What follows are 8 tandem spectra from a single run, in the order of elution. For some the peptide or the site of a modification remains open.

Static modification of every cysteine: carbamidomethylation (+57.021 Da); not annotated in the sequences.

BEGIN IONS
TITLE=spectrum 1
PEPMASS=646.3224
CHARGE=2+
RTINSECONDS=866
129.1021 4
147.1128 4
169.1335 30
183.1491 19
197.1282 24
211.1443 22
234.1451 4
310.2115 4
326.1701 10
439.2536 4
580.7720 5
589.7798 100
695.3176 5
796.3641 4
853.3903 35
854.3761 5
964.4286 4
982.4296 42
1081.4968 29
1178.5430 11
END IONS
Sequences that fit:
1) IPVEGTDTSSASK (99%)
Elemental formula: C53H90N14O23; Observed mass: 1290.630 Da; Residues the ladder does not order: D7-A11
Peak annotations: y1-H2O at 129.1021, y1 at 147.1128, internal-PV-CO at 169.1335, a2 at 183.1491, internal-PV at 197.1282, b2 at 211.1443, y2 at 234.1451, b3 at 310.2115, internal-PVE at 326.1701, b4 at 439.2536, y12-H2O++ at 580.7720, y12++ at 589.7798, y7 at 695.3176, y8 at 796.3641, y9 at 853.3903, y10-H2O at 964.4286, y10 at 982.4296, y11 at 1081.4968, y12 at 1178.5430

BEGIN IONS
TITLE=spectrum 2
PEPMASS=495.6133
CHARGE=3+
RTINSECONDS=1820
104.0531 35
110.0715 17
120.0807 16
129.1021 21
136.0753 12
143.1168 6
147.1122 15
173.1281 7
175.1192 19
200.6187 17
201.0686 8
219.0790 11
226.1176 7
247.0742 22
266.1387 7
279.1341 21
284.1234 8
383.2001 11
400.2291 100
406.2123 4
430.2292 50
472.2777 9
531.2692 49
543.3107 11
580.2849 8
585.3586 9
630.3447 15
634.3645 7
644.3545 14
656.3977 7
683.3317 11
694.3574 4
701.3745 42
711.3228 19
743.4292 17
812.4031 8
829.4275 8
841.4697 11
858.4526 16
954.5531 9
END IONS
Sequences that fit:
1) TKELLAQGLMPQR (98%)
Elemental formula: C64H113N19O19S; Observed mass: 1483.818 Da; Residues the ladder does not order: T1-L4, P11-Q12
Peak annotations: Imm-M at 104.0531, y1 at 175.1192, y3++ at 200.6187, internal-PQ at 226.1176, y4++ at 266.1387, y3-NH3 at 383.2001, y3 at 400.2291, b4 at 472.2777, y4 at 531.2692, b10++ at 543.3107, b5 at 585.3586, y5 at 644.3545, b6 at 656.3977, y6 at 701.3745, y7-NH3 at 812.4031, y7 at 829.4275, b8 at 841.4697, b9 at 954.5531

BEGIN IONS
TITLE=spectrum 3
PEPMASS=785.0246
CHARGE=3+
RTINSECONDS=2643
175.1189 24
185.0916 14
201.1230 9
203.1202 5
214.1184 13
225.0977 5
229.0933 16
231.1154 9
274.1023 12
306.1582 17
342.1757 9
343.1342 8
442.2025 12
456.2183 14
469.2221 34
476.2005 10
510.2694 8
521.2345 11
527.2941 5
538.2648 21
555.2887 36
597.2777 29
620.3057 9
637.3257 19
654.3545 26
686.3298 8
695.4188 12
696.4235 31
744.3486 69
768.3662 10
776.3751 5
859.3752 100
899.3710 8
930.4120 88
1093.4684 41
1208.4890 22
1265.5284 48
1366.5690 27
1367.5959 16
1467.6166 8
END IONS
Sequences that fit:
1) VNNNIVMTTTGDYADFQYMR (99%)
Elemental formula: C101H153N27O34S2; Observed mass: 2352.052 Da; Residues the ladder does not order: V1-N2, M7-T8, G11-D12
Peak annotations: y1 at 175.1189, internal-VM-CO at 203.1202, b2 at 214.1184, internal-NN at 229.0933, internal-VM at 231.1154, internal-TGD at 274.1023, y2 at 306.1582, internal-NNI at 342.1757, internal-NNN at 343.1342, b4 at 442.2025, internal-NNNI at 456.2183, y3 at 469.2221, a5 at 527.2941, b5-NH3 at 538.2648, b5 at 555.2887, y4 at 597.2777, b6-NH3 at 637.3257, b6 at 654.3545, y5 at 744.3486, b7-NH3 at 768.3662, y6 at 859.3752, y7 at 930.4120, y8 at 1093.4684, y10 at 1265.5284, y11 at 1366.5690, y12 at 1467.6166

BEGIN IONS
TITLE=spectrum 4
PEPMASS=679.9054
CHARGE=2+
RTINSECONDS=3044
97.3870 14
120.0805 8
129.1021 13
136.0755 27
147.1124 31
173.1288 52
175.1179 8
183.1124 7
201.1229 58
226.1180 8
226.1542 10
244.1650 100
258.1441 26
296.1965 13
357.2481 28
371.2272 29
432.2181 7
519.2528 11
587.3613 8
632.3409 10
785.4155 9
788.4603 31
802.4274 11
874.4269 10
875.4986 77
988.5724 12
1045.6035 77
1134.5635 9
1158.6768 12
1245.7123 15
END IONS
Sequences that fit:
1) ISLGLSGNFLLPK (99%)
Elemental formula: C64H107N15O17; Observed mass: 1357.796 Da; Residues the ladder does not order: G7-L10
Peak annotations: Imm-F at 120.0805, y1-H2O at 129.1021, y1 at 147.1124, a2 at 173.1288, b2-H2O at 183.1124, b2 at 201.1229, y2-H2O at 226.1542, y2 at 244.1650, internal-SLG at 258.1441, b3-H2O at 296.1965, y3 at 357.2481, b4 at 371.2272, y7 at 788.4603, y8 at 875.4986, y9 at 988.5724, y10 at 1045.6035, y11 at 1158.6768, y12 at 1245.7123

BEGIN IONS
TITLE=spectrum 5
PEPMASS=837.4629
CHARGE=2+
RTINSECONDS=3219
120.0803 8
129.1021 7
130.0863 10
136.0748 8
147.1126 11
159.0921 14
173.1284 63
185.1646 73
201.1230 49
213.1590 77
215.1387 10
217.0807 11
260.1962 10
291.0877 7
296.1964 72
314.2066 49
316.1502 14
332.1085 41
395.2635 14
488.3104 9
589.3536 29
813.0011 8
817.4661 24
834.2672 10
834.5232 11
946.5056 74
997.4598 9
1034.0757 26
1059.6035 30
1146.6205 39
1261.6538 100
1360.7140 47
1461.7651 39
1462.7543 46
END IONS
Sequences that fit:
1) VLTVDSIEEVTEVLK (99%)
Elemental formula: C74H128N16O27; Observed mass: 1672.911 Da; Residues the ladder does not order: V1-L2, S6-I7, E9-V10, E12-V13
Peak annotations: y1-H2O at 129.1021, y1-NH3 at 130.0863, y1 at 147.1126, internal-TV-CO at 173.1284, a2 at 185.1646, internal-TV at 201.1230, b2 at 213.1590, internal-LT at 215.1387, y2 at 260.1962, b3-H2O at 296.1964, b3 at 314.2066, internal-TVD at 316.1502, b4-H2O at 395.2635, y4 at 488.3104, y5 at 589.3536, y7 at 817.4661, y8 at 946.5056, y10 at 1146.6205, y11 at 1261.6538, y12 at 1360.7140, y13 at 1461.7651

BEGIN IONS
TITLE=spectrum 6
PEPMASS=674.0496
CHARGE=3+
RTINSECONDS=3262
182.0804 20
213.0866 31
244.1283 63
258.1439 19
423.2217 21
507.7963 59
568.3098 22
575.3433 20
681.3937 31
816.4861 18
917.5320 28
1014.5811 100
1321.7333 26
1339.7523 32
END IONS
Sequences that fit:
1) SGVINPLPDLPTLQLSVEK (90%)
Elemental formula: C91H154N22O29; Observed mass: 2019.127 Da; Residues the ladder does not order: S1-V3, I4-P6, P8-L10, L13-Q14, L15-K19
Peak annotations: internal-PD at 213.0866, b3 at 244.1283, y2-H2O at 258.1439, internal-PLPD at 423.2217, y9++ at 507.7963, b6 at 568.3098, y5 at 575.3433, b7 at 681.3937, y7 at 816.4861, y8 at 917.5320, y9 at 1014.5811, y12-H2O at 1321.7333, y12 at 1339.7523

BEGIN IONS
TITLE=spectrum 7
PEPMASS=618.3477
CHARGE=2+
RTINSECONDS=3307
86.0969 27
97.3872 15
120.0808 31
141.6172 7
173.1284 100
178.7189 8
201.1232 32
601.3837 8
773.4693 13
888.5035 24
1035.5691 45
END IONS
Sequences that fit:
1) SIFDTALELVK (90%)
Elemental formula: C57H94N12O18; Observed mass: 1234.681 Da; Residues the ladder does not order: S1-I2, T5-A6, L7-K11
Peak annotations: Imm-L/I at 86.0969, Imm-F at 120.0808, a2 at 173.1284, b2 at 201.1232, y5 at 601.3837, y7 at 773.4693, y8 at 888.5035, y9 at 1035.5691

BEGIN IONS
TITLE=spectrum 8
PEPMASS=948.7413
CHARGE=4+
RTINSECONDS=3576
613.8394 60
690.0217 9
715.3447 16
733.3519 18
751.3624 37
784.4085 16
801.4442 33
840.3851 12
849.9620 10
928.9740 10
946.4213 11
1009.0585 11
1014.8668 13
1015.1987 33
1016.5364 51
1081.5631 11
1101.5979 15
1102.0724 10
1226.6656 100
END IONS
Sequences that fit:
1) YQGSLTTPPCSEAVVWTVFKNSLPISQQQVDAIK (60%)
Observed mass: 3790.936 Da
Peak annotations: y11++ at 613.8394, b7-H2O at 733.3519, b7 at 751.3624, y7 at 801.4442, y9 at 1016.5364, y19++ at 1101.5979, y11 at 1226.6656

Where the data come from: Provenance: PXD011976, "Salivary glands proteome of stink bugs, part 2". Organism of origin: Nezara viridula. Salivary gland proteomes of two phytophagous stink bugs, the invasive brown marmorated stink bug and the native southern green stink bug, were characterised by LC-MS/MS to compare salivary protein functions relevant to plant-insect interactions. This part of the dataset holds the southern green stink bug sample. Recorded for this sample: material: salivary glands; sex and stage: mature female; extract: soluble protein extract, trypsin digest. Proteins were proteolysed with trypsin. Mass spectrometer: Q Exactive Plus.